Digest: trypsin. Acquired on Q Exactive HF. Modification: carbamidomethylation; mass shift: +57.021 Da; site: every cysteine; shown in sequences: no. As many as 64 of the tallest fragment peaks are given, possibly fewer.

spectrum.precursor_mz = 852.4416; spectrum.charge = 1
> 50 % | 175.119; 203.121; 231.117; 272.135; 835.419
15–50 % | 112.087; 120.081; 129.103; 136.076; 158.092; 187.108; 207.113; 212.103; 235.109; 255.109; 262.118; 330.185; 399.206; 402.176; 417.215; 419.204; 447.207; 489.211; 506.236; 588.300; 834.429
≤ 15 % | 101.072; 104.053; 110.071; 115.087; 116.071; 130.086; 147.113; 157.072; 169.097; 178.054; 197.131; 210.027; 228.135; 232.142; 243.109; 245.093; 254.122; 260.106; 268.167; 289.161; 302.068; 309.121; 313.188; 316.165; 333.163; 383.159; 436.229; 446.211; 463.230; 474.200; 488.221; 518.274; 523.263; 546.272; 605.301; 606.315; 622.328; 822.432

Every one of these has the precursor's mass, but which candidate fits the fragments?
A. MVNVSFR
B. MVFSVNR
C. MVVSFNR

C
The counts of b and y ions that match are 3 for A, 4 for B and 8 for C.

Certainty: 99%
Fragment annotation:
m/z 175.119: y1
m/z 289.161: y2
m/z 436.229: y3
m/z 523.263: y4
m/z 622.328: y5
m/z 231.117: b2
m/z 330.185: b3
m/z 417.215: b4
m/z 506.236: y4-NH3
m/z 605.301: y5-NH3
m/z 399.206: b4-H2O
m/z 546.272: b5-H2O
m/z 203.121: a2
m/z 834.429: prec-H2O
m/z 835.419: prec-NH3
m/z 169.097: VS-H2O internal
m/z 187.108: VS internal
m/z 207.113: SF-CO internal
m/z 235.109: SF internal
m/z 262.118: FN internal
m/z 104.053: imm(M)
m/z 112.087: imm(R-NH3)
m/z 120.081: imm(F)